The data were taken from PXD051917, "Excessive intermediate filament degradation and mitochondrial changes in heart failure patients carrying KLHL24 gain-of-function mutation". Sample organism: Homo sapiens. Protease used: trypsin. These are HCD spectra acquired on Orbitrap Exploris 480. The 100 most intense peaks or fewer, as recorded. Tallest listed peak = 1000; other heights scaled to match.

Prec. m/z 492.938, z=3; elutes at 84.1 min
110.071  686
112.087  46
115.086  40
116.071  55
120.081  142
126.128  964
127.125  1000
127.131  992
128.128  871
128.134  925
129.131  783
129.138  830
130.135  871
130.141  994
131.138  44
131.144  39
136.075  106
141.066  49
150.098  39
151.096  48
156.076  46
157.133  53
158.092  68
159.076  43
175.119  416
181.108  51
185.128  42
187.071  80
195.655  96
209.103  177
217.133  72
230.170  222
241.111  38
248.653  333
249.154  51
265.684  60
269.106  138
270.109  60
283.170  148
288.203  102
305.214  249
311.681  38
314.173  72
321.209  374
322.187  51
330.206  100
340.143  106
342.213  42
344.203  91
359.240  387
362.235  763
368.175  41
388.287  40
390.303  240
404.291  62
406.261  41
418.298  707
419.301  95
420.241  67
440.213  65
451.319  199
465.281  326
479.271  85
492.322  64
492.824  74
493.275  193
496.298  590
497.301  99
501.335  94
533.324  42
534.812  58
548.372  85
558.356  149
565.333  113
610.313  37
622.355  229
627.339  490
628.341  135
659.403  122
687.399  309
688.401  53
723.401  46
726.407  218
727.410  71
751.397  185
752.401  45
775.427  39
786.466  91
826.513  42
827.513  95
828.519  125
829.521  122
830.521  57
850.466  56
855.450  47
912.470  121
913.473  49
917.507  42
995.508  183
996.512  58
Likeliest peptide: [TMTpro]-IM[Oxidation]GEVMHALR - 99%
Formula: C57[13C]7H110N16[15N]2O17S2; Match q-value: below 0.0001
Identified fragments: 175.119 -> y1+, 288.203 -> y2+, 359.240 -> y3+, 496.298 -> y4+, 248.653 -> y4++, 627.339 -> y5+, 314.173 -> y5++, 726.407 -> y6+, 855.450 -> y7+, 912.470 -> y8+, 418.298 -> b1+, 565.333 -> b2+, 622.355 -> b3+, 751.397 -> b4+, 850.466 -> b5+, 158.092 -> y1-NH3+, 342.213 -> y3-NH3+, 479.271 -> y4-NH3+, 610.313 -> y5-NH3+, 995.508 -> y9-CH4SO+, 501.335 -> b2-CH4SO+, 558.356 -> b3-CH4SO+, 687.399 -> b4-CH4SO+, 786.466 -> b5-CH4SO+, 917.507 -> b6-CH4SO+, 390.303 -> a1+, 723.401 -> a4+, 157.133 -> AL-CO internal, 159.076 -> GE-CO internal, 181.108 -> HA-CO internal, 185.128 -> AL internal, 187.071 -> GE internal, 209.103 -> HA internal, 241.111 -> MH-CO internal, 269.106 -> MH internal, 322.187 -> HAL internal, 340.143 -> MHA internal, 368.175 -> VMH internal, 110.071 -> imm(H), 112.087 -> imm(R-NH3), 305.214 -> tag ion, 126.128 -> reporter ion, 127.125 -> reporter ion, 127.131 -> reporter ion, 128.128 -> reporter ion, 128.134 -> reporter ion, 129.131 -> reporter ion, 129.138 -> reporter ion, 130.135 -> reporter ion, 130.141 -> reporter ion, 131.138 -> reporter ion, 131.144 -> reporter ion, 249.154 -> y4++ M+1, 270.109 -> MH internal M+1, 419.301 -> b1+ M+1, 497.301 -> y4+ M+1, 628.341 -> y5+ M+1, 688.401 -> b4-CH4SO+ M+1, 727.410 -> y6+ M+1, 752.401 -> b4+ M+1, 913.473 -> y8+ M+1, 996.512 -> y9-CH4SO+ M+1